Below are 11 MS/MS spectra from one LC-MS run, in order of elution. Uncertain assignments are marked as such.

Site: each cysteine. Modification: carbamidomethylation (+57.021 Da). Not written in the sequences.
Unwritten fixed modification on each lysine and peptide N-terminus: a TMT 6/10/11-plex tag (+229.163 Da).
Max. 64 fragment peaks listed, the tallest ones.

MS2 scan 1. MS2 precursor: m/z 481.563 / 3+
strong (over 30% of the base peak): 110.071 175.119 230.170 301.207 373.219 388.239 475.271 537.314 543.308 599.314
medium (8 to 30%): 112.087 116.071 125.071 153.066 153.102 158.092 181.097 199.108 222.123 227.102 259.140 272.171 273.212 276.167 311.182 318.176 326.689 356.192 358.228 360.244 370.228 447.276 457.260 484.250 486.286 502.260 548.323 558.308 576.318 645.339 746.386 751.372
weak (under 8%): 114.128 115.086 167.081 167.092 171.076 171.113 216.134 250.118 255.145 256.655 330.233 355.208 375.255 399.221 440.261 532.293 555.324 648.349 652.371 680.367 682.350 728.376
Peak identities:
- 175.119: y1 +R
- 276.167: y2 +T
- 373.219: y3 +P
- 502.260: y4 +E
- 599.314: y5 +P
- 301.207: b1 +A
- 388.239: b2 +S
- 475.271: b3 +S
- 576.318: b4 +T
- 158.092: y1-NH3
- 259.140: y2-NH3
- 355.208: y3-H2O
- 356.192: y3-NH3
- 484.250: y4-H2O
- 682.350: y6-H3PO4
- 370.228: b2-H2O
- 457.260: b3-H2O
- 558.308: b4-H2O
- 645.339: b5-H2O
- 746.386: b6-H3PO4
- 273.212: a1
- 360.244: a2
- 447.276: a3
- 548.323: a4
- 171.113: PT-CO internal
- 181.097: PT-H2O internal
- 199.108: PT internal
- 227.102: PE internal
- 112.087: imm. R-NH3
- 230.170: intact tag
First choice: ASSTST(ph)PEPTR
Confidence in the match: probable, 90%
Alternative assignments: ASSTS(ph)TPEPTR (outside chance, 10%)
The doubt is over which residue is modified.
Measured neutral mass: 1441.667 Da

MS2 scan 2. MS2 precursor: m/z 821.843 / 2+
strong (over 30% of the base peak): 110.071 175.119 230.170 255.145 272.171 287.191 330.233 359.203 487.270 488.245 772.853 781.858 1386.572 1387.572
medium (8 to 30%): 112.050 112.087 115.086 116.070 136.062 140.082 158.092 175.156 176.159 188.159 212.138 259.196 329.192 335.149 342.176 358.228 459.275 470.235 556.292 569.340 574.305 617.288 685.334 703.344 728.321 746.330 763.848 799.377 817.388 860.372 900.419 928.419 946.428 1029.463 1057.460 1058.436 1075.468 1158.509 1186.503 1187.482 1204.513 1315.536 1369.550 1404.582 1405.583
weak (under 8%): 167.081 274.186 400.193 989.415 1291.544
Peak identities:
- 175.119: y1 +R
- 272.171: y2 +P
- 359.203: y3 +S
- 488.245: y4 +E
- 617.288: y5 +E
- 746.330: y6 +E
- 860.372: y7 +N
- 989.415: y8 +E
- 287.191: b1 +G
- 358.228: b2 +A
- 487.270: b3 +E
- 158.092: y1-NH3
- 255.145: y2-NH3
- 342.176: y3-NH3
- 470.235: y4-H2O
- 728.321: y6-H2O
- 1058.436: y9-H3PO4
- 1187.482: y10-H3PO4
- 556.292: b4-H3PO4
- 685.334: b5-H3PO4
- 799.377: b6-H3PO4
- 928.419: b7-H3PO4
- 1057.460: b8-H3PO4
- 1186.503: b9-H3PO4
- 259.196: a1
- 330.233: a2
- 459.275: a3
- 772.853: p-H3PO4^2+
- 112.087: imm. R-NH3
- 230.170: intact tag
First choice: GAES(ph)ENEEESPR
Confidence in the match: secure, 99%
Measured neutral mass: 1641.671 Da

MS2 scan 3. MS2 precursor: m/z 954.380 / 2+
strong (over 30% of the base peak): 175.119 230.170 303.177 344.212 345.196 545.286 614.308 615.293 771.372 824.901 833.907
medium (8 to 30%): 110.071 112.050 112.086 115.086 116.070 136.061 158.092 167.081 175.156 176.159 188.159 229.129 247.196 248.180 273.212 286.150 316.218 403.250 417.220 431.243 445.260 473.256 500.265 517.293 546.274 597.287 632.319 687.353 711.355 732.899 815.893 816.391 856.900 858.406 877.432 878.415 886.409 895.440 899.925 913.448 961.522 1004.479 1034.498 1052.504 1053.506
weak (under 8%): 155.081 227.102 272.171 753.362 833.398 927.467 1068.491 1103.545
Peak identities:
- 175.119: y1 +R
- 303.177: y2 +Q
- 417.220: y3 +N
- 344.212: b1 +N
- 431.243: b2 +S
- 545.286: b3 +N
- 632.319: b4 +S
- 913.448: b7 +PPS
- 158.092: y1-NH3
- 286.150: y2-NH3
- 614.308: b4-H2O
- 615.293: b4-NH3
- 711.355: b5-H2O
- 895.440: b7-H2O
- 316.218: a1
- 403.250: a2
- 517.293: a3
- 112.086: imm. R-NH3
- 230.170: intact tag
First choice: NSNSPPSPS(ph)S(ph)M(ox)NQR
Confidence in the match: uncertain, 40%
Alternative assignments: NSNSPPS(ph)PS(ph)SM(ox)NQR (outside chance, 35%); NSNSPPS(ph)PSS(ph)M(ox)NQR (outside chance, 25%)
The doubt is over which residue is modified.
Measured neutral mass: 1906.745 Da

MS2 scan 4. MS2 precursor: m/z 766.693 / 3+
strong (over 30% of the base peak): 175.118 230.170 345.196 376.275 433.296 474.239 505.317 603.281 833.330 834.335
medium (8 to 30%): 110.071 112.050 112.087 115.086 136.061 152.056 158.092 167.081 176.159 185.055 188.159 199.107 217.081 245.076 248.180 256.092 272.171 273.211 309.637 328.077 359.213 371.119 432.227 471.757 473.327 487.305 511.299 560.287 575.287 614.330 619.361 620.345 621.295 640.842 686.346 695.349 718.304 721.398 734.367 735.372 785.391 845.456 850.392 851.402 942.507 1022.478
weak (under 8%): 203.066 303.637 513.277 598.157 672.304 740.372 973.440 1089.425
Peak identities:
- 376.275: y1 +K
- 433.296: y2 +G
- 619.361: y4 +AD
- 845.456: y6 +PE
- 942.507: y7 +P
- 471.757: y7^2+
- 614.330: y9^2+ +ER
- 345.196: b1 +D
- 432.227: b2 +S
- 560.287: b3 +Q
- 973.440: b8-H3PO4
- 718.304: b11-H2O^2+
- 112.087: imm. R-NH3
- 230.170: intact tag
First choice: DSQS(ph)ASGEERPPEADGK
Confidence in the match: favoured, 75%
Alternative assignments: DSQSAS(ph)GEERPPEADGK (outside chance, 20%)
The doubt is over which residue is modified.
Measured neutral mass: 2297.057 Da

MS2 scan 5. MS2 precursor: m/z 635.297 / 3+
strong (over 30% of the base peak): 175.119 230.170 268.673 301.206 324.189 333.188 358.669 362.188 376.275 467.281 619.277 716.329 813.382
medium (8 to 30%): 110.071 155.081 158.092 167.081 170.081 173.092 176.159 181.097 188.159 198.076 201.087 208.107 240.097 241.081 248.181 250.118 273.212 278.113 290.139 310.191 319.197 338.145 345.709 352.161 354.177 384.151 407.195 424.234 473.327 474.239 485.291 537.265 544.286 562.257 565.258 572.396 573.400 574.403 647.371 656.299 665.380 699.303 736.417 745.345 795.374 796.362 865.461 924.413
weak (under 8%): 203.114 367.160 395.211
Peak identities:
- 175.119: y1 +R
- 333.188: y3 +SA
- 562.257: y6 +GGD
- 619.277: y7 +G
- 716.329: y8 +P
- 358.669: y8^2+
- 813.382: y9 +P
- 407.195: y9^2+
- 301.206: b1 +A
- 565.258: b3 +PS(ph)
- 158.092: y1-NH3
- 699.303: y8-NH3
- 795.374: y9-H2O
- 796.362: y9-NH3
- 924.413: y10-NH3
- 467.281: b3-H3PO4
- 665.380: b5-H3PO4
- 745.345: b5-H2O
- 736.417: b6-H3PO4
- 865.461: b7-H3PO4
- 273.212: a1
- 537.265: a3
- 155.081: PG internal
- 173.092: TA internal
- 201.087: AE internal
- 384.151: PGGGD internal
- 230.170: intact tag
First choice: APS(ph)PTAEQPPGGGDSAR
Confidence in the match: probable, 95%
Measured neutral mass: 1902.869 Da

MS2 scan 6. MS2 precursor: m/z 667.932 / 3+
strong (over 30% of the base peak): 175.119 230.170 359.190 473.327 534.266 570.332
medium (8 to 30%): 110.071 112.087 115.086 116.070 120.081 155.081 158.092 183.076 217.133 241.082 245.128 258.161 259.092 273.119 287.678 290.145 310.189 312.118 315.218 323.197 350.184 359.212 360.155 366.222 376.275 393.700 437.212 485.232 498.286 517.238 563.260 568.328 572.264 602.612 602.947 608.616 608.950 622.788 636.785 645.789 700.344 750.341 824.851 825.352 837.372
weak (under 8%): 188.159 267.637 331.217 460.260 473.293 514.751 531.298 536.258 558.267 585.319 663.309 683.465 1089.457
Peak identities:
- 175.119: y1 +R
- 290.145: y2 +D
- 437.212: y3 +F
- 534.266: y4 +P
- 267.637: y4^2+
- 663.309: y5 +E
- 750.341: y6 +S
- 837.372: y7 +S
- 359.212: b1 +E
- 258.161: b2^2+ +R
- 359.190: b4^2+ +SD
- 158.092: y1-NH3
- 273.119: y2-NH3
- 517.238: y4-NH3
- 498.286: b2-NH3
- 585.319: b3-NH3
- 700.344: b4-NH3
- 350.184: b4-H2O^2+
- 393.700: b5-H3PO4^2+
- 331.217: a1
- 217.133: PF-CO internal
- 245.128: PF internal
- 360.155: PFD internal
- 112.087: imm. R-NH3
- 120.081: imm. F
- 230.170: intact tag
First choice: ERSDS(ph)GGS(ph)SSEPFDR
Confidence in the match: probable, 85%
Alternative assignments: ERSDS(ph)GGSS(ph)SEPFDR (outside chance, 5%)
The doubt is over which residue is modified.
Measured neutral mass: 2000.774 Da

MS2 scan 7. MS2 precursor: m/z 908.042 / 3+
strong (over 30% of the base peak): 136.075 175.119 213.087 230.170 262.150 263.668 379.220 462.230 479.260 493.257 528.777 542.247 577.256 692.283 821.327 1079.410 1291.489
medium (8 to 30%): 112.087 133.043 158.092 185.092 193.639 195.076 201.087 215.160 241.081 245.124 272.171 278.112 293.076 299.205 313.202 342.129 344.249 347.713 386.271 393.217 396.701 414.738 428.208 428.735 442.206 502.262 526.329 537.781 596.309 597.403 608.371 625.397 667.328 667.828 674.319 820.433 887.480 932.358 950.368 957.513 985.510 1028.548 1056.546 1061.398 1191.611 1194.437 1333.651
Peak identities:
- 175.119: y1 +R
- 262.150: y2 +S
- 462.230: y4 +AE
- 577.256: y5 +D
- 692.283: y6 +D
- 821.327: y7 +E
- 950.368: y8 +E
- 1079.410: y9 +E
- 1194.437: y10 +D
- 1291.489: y11 +P
- 386.271: b1 +R
- 193.639: b1^2+
- 442.206: b5^2+
- 542.247: b7^2+ +AE
- 158.092: y1-NH3
- 245.124: y2-NH3
- 932.358: y8-H2O
- 1061.398: y9-H2O
- 526.329: b3-H3PO4
- 263.668: b3-H3PO4^2+
- 625.397: b4-H3PO4
- 313.202: b4-H3PO4^2+
- 393.217: b5-H3PO4^2+
- 428.735: b6-H3PO4^2+
- 985.510: b7-H3PO4
- 493.257: b7-H3PO4^2+
- 1056.546: b8-H3PO4
- 528.777: b8-H3PO4^2+
- 1333.651: b10-H3PO4
- 667.328: b10-H3PO4^2+
- 596.309: a3
- 185.092: PD-CO internal
- 201.087: AE internal
- 213.087: PD internal
- 278.112: YN internal
- 342.129: PDE internal
- 112.087: imm. R-NH3
- 133.043: imm. C(cam)
- 136.075: imm. Y
- 230.170: intact tag
- 667.828: b10-H3PO4^2+ M+1
First choice: RAS(ph)VCAEAYNPDEEEDDAESR
Confidence in the match: secure, 99%
Measured neutral mass: 2721.104 Da

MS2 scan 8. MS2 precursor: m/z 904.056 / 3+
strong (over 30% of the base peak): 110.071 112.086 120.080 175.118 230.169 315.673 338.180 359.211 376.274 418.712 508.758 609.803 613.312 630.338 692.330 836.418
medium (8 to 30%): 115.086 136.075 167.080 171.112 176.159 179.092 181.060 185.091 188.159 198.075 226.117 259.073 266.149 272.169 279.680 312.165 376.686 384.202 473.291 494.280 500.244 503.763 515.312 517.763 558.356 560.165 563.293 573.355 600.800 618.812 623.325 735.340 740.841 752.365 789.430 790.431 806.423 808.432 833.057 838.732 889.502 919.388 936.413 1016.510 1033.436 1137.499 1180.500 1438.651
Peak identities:
- 175.118: y1 +R
- 338.180: y2 +Y
- 494.280: y3 +R
- 623.325: y4 +E
- 312.165: y4^2+
- 752.365: y5 +E
- 376.686: y5^2+
- 359.211: b1 +E
- 515.312: b2 +R
- 630.338: b3 +D
- 315.673: b3^2+
- 384.202: b4^2+ +H
- 735.340: y5-NH3
- 936.413: y7-H3PO4
- 740.841: y12-H3PO4^2+
- 613.312: b3-NH3
- 836.418: b5-H3PO4
- 418.712: b5-H3PO4^2+
- 517.763: b7-H3PO4^2+
- 609.803: b9-H3PO4^2+
- 167.080: PS-H2O internal
- 185.091: PS internal
- 110.071: imm. H
- 112.086: imm. R-NH3
- 120.080: imm. F
- 136.075: imm. Y
- 230.169: intact tag
First choice: ERDHS(ph)PTPSVFNS(ph)DEERYR
Confidence in the match: favoured, 75%
Alternative assignments: ERDHS(ph)PTPS(ph)VFNSDEERYR (outside chance, 15%)
The doubt is over which residue is modified.
Measured neutral mass: 2709.146 Da

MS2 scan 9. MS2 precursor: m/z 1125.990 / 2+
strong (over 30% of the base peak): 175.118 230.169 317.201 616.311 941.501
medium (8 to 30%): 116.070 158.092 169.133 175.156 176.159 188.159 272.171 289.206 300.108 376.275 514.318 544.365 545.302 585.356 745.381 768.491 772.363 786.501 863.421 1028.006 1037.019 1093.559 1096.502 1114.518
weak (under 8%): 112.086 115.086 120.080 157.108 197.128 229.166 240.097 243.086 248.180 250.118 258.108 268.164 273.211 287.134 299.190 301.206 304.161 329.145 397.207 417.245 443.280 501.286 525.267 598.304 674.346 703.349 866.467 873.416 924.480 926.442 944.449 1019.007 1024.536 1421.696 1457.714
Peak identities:
- 175.118: y1 +R
- 304.161: y2 +E
- 417.245: y3 +I
- 545.302: y4 +Q
- 674.346: y5 +E
- 745.381: y6 +A
- 941.501: y8 +PV
- 317.201: b1 +S
- 501.286: b3 +PS
- 616.311: b4 +D
- 703.349: b5 +S
- 157.108: y1-H2O
- 158.092: y1-NH3
- 287.134: y2-NH3
- 924.480: y8-NH3
- 1024.536: y9-H3PO4
- 598.304: b4-H2O
- 772.363: b6-H3PO4
- 873.416: b7-H3PO4
- 944.449: b8-H3PO4
- 289.206: a1
- 169.133: PV-CO internal
- 197.128: PV internal
- 240.097: EQ-H2O internal
- 258.108: EQ internal
- 268.164: PVA internal
- 329.145: AEQ internal
- 397.207: PVAE internal
- 525.267: PVAEQ internal
- 112.086: imm. R-NH3
- 230.169: intact tag
First choice: SPSDSS(ph)TAST(ph)PVAEQIER
Confidence in the match: uncertain, 45%
Alternative assignments: SPSDSST(ph)AST(ph)PVAEQIER (outside chance, 25%); SPSDSSTAS(ph)T(ph)PVAEQIER (outside chance, 15%)
The doubt is over which residue is modified.
Measured neutral mass: 2249.965 Da

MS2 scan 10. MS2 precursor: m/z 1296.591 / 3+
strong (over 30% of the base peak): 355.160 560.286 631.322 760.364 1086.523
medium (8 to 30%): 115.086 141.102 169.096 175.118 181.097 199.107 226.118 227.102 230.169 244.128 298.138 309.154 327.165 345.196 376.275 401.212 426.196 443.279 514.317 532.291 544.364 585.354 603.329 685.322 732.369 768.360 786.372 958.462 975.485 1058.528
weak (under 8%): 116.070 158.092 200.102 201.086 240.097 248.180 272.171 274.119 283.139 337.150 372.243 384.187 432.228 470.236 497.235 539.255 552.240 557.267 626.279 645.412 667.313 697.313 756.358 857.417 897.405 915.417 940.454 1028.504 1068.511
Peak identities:
- 175.118: y1 +R
- 401.212: y3 +PE
- 345.196: b1 +D
- 432.228: b2 +S
- 560.286: b3 +Q
- 631.322: b4 +A
- 760.364: b5 +E
- 857.417: b6 +P
- 958.462: b7 +T
- 1086.523: b8 +Q
- 158.092: y1-NH3
- 384.187: y3-NH3
- 470.236: y4-H3PO4
- 557.267: y5-H3PO4
- 685.322: y7-H3PO4
- 786.372: y8-H3PO4
- 915.417: y9-H3PO4
- 1028.504: y10-H3PO4
- 940.454: b7-H2O
- 1068.511: b8-H2O
- 532.291: a3
- 603.329: a4
- 732.369: a5
- 1058.528: a8
- 141.102: AP-CO internal
- 169.096: AP internal
- 181.097: PT-H2O internal
- 199.107: PT internal
- 200.102: QA internal
- 201.086: AE internal
- 226.118: QP internal
- 227.102: EP internal
- 283.139: GPQ internal
- 298.138: AEP internal
- 309.154: PTQ-H2O internal
- 327.165: PTQ internal
- 337.150: QPE-H2O internal
- 355.160: QPE internal
- 426.196: QAEP internal
- 497.235: PEQAA internal
- 626.279: PEQAAE internal
- 230.169: intact tag
First choice: DSQAEPTQPEQAAEAPAEGGPQTNQLETGASS(ph)PER
Confidence in the match: probable, 85%
Alternative assignments: something unlisted (outside chance, 15%)
Measured neutral mass: 3886.751 Da

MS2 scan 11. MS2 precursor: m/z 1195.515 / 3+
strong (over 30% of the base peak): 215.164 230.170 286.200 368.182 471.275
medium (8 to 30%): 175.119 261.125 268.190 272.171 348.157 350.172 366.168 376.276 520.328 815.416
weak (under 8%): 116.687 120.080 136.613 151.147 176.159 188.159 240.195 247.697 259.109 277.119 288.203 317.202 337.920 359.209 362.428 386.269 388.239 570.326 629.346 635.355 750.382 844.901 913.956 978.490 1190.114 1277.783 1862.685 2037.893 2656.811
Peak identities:
- 376.276: y1 +K
- 520.328: y3 +GS
- 635.355: y4 +D
- 750.382: y5 +D
- 978.490: y7 +VE
- 317.202: b1 +S
- 388.239: b2 +A
- 471.275: b3-H3PO4
- 230.170: intact tag
First choice: SAT(ph)PEPVTDNRDVEDM(ox)ELS(ph)DVEDDGSK
Confidence in the match: favoured, 75%
Alternative assignments: SAT(ph)PEPVT(ph)DNRDVEDM(ox)ELSDVEDDGSK (outside chance, 15%)
The doubt is over which residue is modified.
Measured neutral mass: 3583.523 Da

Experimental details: Species: Homo sapiens. Recorded for this sample: strain: KKU-100; material: biliary tract cancer cells; extract: IMAC phosphopeptide enrichment. The sample was digested using trypsin. What were the spectra measured on? Q Exactive.